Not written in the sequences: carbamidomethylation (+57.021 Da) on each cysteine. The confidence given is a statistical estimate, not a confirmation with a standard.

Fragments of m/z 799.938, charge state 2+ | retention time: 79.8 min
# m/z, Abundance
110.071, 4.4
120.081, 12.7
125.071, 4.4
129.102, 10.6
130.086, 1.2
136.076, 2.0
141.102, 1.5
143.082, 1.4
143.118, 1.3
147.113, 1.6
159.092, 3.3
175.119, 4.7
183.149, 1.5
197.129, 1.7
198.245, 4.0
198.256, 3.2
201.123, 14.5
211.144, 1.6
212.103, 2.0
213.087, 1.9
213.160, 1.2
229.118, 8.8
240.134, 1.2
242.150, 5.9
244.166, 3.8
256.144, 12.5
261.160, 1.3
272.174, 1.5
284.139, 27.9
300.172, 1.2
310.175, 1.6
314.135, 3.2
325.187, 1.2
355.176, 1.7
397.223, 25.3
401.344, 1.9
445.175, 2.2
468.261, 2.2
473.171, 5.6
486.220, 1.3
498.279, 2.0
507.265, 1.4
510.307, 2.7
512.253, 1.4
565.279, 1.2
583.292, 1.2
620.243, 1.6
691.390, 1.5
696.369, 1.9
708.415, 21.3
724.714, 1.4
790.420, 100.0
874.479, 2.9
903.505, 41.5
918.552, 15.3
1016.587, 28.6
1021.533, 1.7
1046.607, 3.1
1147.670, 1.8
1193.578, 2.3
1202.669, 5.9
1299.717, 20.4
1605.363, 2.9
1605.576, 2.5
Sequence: DIAPWLLPSVAFNR - very strong
PTMs: none
Cleavages seen: 8 of 13
Organism: Schistosoma mansoni
Stretches of unproven order: D1-I2, P8-V10, A11-N13
Explained peaks: {"y1 +R": 175.119, "y4 +AFN": 507.265, "y7 +PSV": 790.420, "y8 +L": 903.505, "y9 +L": 1016.587, "y10 +W": 1202.669, "y11 +P": 1299.717, "b2 +DI": 229.118, "b5 +APW": 583.292, "b6 +L": 696.369, "b5-H2O": 565.279, "a2": 201.123, "internal-LP-CO": 183.149, "internal-LP": 211.144, "internal-PW-CO": 256.144, "internal-WL-CO": 272.174, "internal-PW": 284.139, "internal-WL": 300.172, "internal-APW": 355.176, "internal-PWL": 397.223, "internal-IAPW": 468.261, "internal-PWLL": 510.307, "immonium F": 120.081, "immonium W": 159.092}
Probably mixed in: RRPWPLIFGTGFGLGM[+15.9949]GISNCNNDFKQPLPLVSHR [z=5] - y4 498.279, y6 708.415, y8 918.552, y9 1046.607

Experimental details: Organism(s): Schistosoma mansoni. Conditions of this sample: material: esophageal fragment; time: adult, 45 days after mouse infection. The digesting enzyme was trypsin.